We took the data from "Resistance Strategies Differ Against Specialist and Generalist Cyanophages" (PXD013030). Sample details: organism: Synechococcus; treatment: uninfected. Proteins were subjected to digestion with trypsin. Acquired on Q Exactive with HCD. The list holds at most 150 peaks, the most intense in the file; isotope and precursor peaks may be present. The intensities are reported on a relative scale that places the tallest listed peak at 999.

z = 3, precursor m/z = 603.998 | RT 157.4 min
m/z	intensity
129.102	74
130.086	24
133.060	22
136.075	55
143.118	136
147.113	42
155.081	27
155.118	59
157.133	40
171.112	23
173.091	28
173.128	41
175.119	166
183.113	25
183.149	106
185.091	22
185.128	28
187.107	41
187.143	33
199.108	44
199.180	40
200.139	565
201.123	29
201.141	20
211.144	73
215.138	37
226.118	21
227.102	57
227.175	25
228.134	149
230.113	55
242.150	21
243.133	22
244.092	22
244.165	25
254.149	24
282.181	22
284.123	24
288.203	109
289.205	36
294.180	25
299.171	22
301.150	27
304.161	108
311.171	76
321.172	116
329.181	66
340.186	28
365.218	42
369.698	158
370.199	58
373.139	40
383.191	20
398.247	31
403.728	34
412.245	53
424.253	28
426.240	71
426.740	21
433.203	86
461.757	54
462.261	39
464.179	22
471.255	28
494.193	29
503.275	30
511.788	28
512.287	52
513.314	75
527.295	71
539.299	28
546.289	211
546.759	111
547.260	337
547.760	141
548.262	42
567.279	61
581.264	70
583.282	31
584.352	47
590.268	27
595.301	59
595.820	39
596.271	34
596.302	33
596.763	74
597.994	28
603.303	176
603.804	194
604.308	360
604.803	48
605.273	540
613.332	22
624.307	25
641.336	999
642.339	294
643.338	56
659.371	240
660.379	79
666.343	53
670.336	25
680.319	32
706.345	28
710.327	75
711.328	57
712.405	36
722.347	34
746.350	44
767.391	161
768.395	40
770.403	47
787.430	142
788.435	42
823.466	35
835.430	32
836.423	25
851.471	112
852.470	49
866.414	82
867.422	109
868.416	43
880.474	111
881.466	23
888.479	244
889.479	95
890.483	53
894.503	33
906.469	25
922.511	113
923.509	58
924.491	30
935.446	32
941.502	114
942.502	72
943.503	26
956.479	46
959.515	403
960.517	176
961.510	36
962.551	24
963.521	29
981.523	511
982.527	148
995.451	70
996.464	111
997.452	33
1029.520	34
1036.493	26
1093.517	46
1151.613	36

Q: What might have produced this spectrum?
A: RQLENPLATQLLEER
Probability: 0.99

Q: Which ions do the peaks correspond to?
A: 175.119 = y_1 | 304.161 = y_2 | 433.203 = y_3 | 546.289 = y_4 | 659.371 = y_5 | 787.430 = y_6 | 888.479 = y_7 | 959.515 = y_8 | 398.247 = b_3 | 527.295 = b_4 | 641.336 = b_5 | 321.172 = b_5++ | 369.698 = b_6++ | 851.471 = b_7 | 426.240 = b_7++ | 922.511 = b_8 | 461.757 = b_8++ | 512.287 = b_9++ | 1151.613 = b_10 | 770.403 = y_6-NH3 | 941.502 = y_8-H2O | 471.255 = y_8-H2O++ | 624.307 = b_5-NH3 | 503.275 = b_9-H2O++ | 597.994 = prec-H2O+++ | 155.081 = int AT-H2O | 157.133 = int LA-CO | 173.091 = int AT | 183.149 = int PL-CO | 185.128 = int LA | 199.180 = int LL-CO | 211.144 = int PL | 215.138 = int LE-CO | 227.175 = int LL | 230.113 = int TQ | 242.150 = int QL | 243.133 = int LE | 244.092 = int EN | 282.181 = int PLA | 301.150 = int ATQ | 370.199 = b_6++ 13C | 426.740 = b_7++ 13C | 462.261 = b_8++ 13C | 642.339 = b_5 13C | 643.338 = b_5 13C2 | 660.379 = y_5 13C | 788.435 = y_6 13C | 852.470 = b_7 13C | 889.479 = y_7 13C | 890.483 = y_7 13C2 | 923.509 = b_8 13C | 942.502 = y_8-H2O 13C | 943.503 = y_8-H2O 13C2 | 960.517 = y_8 13C

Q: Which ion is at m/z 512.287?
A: The m/z 512.287 peak is b_9++, meaning the first 9 residues (RQLENPLAT), charge 2+.

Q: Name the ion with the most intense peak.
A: Peak at m/z 641.336, assigned b_5: the first 5 residues (RQLEN), charge 1+.